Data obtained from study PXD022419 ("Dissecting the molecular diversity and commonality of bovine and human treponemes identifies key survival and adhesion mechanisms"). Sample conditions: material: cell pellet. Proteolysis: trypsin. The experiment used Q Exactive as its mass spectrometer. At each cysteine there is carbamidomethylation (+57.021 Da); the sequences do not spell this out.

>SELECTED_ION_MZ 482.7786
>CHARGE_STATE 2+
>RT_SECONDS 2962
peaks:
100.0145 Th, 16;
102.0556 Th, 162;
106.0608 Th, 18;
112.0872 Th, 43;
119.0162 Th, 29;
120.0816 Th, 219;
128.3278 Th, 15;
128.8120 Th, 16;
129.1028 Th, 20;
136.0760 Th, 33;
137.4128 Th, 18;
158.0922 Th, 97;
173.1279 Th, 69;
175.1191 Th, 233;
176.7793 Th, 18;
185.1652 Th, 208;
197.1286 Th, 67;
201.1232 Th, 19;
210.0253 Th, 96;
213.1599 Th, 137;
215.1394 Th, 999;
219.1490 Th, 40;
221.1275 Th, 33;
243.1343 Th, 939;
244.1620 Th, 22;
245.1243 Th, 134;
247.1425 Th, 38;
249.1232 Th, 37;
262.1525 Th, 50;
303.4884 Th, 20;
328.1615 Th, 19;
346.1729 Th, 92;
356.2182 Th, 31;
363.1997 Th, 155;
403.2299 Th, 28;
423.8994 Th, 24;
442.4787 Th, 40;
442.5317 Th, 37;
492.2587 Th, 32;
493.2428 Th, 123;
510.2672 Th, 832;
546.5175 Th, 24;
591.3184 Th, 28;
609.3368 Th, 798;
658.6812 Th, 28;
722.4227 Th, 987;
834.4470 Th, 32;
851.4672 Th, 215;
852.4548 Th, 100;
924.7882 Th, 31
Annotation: 215.1394 is a2, 722.4227 is y6, 243.1343 is b2, 510.2672 is y4, 609.3368 is y5, 175.1191 is y1, 120.0816 is immonium F, 851.4672 is y7, 185.1652 is int IV-CO, 102.0556 is immonium E, 363.1997 is y3, 213.1599 is int IV, 245.1243 is y2-NH3, 493.2428 is y4-NH3, 158.0922 is y1-NH3, 346.1729 is y3-NH3, 262.1525 is y2, 112.0872 is immonium R-NH3, 219.1490 is int VF-CO, 247.1425 is int VF, 249.1232 is int FT, 221.1275 is int FT-CO, 492.2587 is y4-H2O, 356.2182 is b3
Proposed peptide: LEIVFTSR
Confidence: 99%
Next best: n/a
Modified residues: none
Precursor mass error: +3.8 ppm
Cleavages seen: 7 of 7
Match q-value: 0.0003
Observed mass: 963.543 Da